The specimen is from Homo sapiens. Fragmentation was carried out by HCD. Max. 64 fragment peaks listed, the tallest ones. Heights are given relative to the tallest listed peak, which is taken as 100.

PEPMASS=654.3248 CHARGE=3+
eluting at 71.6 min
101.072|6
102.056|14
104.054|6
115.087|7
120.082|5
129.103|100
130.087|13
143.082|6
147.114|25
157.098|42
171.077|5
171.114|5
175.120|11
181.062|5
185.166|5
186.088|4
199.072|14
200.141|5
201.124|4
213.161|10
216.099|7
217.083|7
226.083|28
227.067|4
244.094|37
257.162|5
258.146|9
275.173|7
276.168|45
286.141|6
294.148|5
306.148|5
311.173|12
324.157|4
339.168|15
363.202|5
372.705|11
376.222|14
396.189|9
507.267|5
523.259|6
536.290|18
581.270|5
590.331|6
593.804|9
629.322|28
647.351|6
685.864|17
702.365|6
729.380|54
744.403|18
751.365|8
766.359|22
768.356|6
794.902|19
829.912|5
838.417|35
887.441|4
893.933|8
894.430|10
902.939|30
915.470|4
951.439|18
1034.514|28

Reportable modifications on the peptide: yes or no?
None to report.

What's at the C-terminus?
Arginine, i.e. R.

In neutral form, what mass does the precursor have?
1959.953 Da = 3 × (m/z − 1.00728).

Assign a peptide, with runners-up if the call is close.
  GVESMSLADRGNPGNITSR [99%]

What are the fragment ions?
102.056 immonium E; 104.054 immonium M; 129.103 a2; 157.098 b2; 175.120 y1; 199.072 int(ES-H2O); 201.124 int(SL); 217.083 int(ES); 258.146 a3; 286.141 b3; 363.202 y3; 372.705 y7++; 536.290 y10++; 590.331 y5; 593.804 y11++; 629.322 y12++; 647.351 y6; 685.864 y13++; 729.380 y14++; 744.403 y7; 794.902 y15++; 829.912 y16-NH3++; 838.417 y16++; 893.933 b18++; 894.430 y17-NH3++; 902.939 y17++; 915.470 y9

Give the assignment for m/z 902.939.
The ion at m/z 902.939 is y17++, corresponding to the last 17 residues (ESMSLADRGNPGNITSR), charge 2+.